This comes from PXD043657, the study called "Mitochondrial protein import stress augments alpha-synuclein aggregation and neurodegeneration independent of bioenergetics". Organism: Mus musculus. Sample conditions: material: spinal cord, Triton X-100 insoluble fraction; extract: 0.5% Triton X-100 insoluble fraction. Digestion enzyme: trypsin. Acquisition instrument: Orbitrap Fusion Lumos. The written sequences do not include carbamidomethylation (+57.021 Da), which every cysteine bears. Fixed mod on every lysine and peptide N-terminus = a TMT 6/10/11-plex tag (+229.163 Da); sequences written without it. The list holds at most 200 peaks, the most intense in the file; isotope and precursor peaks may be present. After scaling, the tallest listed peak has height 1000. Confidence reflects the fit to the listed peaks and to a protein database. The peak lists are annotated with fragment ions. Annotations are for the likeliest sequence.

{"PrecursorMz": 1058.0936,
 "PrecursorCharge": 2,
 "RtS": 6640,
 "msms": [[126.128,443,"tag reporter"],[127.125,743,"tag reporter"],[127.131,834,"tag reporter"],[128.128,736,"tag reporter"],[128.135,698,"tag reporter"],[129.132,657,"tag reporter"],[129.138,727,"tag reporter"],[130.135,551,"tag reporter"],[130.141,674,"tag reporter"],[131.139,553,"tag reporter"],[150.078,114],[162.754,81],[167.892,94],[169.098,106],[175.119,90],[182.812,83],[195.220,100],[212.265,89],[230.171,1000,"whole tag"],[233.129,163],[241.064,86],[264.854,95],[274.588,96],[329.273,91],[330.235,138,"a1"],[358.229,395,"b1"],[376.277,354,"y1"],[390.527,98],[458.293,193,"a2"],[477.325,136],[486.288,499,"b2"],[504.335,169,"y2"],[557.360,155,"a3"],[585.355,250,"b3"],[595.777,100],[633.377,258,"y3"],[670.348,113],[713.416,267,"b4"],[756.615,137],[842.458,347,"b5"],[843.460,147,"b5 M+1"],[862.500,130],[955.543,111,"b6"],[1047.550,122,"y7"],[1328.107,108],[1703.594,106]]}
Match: QQVQELLGELDEQK
Probability correct: 99%
Next best: none close
Mods: only the fixed ones
Molecular formula: C86[13C]8H157N21[15N]2O31
Monoisotopic mass: 2114.1625 Da
Explained intensity: 83%
Precursor neutral mass: 2114.173 Da
Stretches of unproven order: G8-D11